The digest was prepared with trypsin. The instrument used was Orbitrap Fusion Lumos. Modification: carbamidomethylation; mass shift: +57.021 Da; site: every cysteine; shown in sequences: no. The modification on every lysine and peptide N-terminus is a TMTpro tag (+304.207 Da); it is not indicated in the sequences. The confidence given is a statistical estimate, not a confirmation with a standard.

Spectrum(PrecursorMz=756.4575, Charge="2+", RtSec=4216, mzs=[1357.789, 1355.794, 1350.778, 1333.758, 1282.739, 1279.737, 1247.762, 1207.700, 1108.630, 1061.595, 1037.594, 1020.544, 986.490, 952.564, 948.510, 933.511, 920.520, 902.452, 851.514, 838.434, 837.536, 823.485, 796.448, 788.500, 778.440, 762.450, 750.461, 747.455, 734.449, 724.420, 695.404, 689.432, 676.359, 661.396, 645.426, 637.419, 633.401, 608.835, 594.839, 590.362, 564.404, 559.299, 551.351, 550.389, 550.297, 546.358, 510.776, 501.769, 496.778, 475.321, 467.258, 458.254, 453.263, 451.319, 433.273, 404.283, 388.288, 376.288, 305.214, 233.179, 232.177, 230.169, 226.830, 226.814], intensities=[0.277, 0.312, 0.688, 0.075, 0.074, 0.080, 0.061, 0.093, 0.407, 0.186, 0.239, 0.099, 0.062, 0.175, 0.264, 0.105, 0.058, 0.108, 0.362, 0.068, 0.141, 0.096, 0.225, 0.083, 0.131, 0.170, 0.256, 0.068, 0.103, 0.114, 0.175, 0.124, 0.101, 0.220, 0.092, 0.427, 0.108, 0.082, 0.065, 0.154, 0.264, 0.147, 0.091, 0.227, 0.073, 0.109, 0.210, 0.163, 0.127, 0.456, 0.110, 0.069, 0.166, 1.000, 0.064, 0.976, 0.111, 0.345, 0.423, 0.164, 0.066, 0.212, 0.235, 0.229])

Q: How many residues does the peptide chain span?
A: Length: 8 residues.

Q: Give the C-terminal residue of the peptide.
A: Lysine [K].

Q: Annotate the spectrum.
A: 305.214 [tag ion] | 376.288 [a1] | 404.283 [b1] | 451.319 [y1] | 475.321 [b2] | 564.404 [y2] | 633.401 [a3] | 661.396 [b3] | 734.449 [a4] | 747.455 [prec-H2O++] | 750.461 [y4] | 762.450 [b4] | 851.514 [y5] | 920.520 [a6] | 948.510 [b6] | 1037.594 [y6] | 1061.595 [b7] | 1108.630 [y7]

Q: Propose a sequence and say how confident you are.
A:
* VAWTGELK (99%)
Likely co-fragmented peptide: VWVVEGSK [z=2] - 590.362 [b2] | 689.432 [b3] | 724.420 [y4] | 788.500 [b4] | 823.485 [y5]